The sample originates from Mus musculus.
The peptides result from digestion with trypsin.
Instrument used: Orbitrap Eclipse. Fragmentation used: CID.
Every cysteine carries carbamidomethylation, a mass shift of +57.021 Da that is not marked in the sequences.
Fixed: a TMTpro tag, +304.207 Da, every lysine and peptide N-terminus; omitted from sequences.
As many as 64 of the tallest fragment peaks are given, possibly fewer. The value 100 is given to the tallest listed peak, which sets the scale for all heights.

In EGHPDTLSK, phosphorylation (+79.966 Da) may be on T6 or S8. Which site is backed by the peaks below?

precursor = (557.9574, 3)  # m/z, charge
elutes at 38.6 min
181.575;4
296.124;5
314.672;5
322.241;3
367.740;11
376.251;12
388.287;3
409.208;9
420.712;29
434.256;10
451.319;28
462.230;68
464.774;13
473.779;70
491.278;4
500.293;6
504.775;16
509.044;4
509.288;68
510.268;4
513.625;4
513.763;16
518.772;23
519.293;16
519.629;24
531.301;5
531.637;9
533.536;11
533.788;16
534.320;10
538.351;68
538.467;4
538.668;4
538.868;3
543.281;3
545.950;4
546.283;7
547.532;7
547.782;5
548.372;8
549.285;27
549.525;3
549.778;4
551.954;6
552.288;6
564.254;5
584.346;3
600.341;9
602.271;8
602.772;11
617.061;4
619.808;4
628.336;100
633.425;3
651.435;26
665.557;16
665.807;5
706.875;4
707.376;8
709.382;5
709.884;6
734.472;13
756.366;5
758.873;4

The ion evidence from y2 at 538.351 and y3 at 651.435 matches a modified T6 and not a modification on S8. Site assignment: T6 (EGHPDT[Phospho]LSK).

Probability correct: 99%
Explained peaks: 314.672 -> b3++; 367.740 -> y4-H3PO4++; 420.712 -> b5++; 434.256 -> b1; 451.319 -> y1; 462.230 -> b6-H3PO4++; 473.779 -> y6-H3PO4++; 491.278 -> b2; 513.763 -> y6-H2O++; 518.772 -> b7-H3PO4++; 538.351 -> y2; 551.954 -> p-H2O+++; 552.288 -> p-H2O+++ 13C; 600.341 -> a3; 602.271 -> b8-H2O++; 602.772 -> b8-H2O++ 13C; 619.808 -> y8++; 628.336 -> b3; 633.425 -> y3-H2O; 651.435 -> y3; 707.376 -> b4-H2O; 734.472 -> y4-H3PO4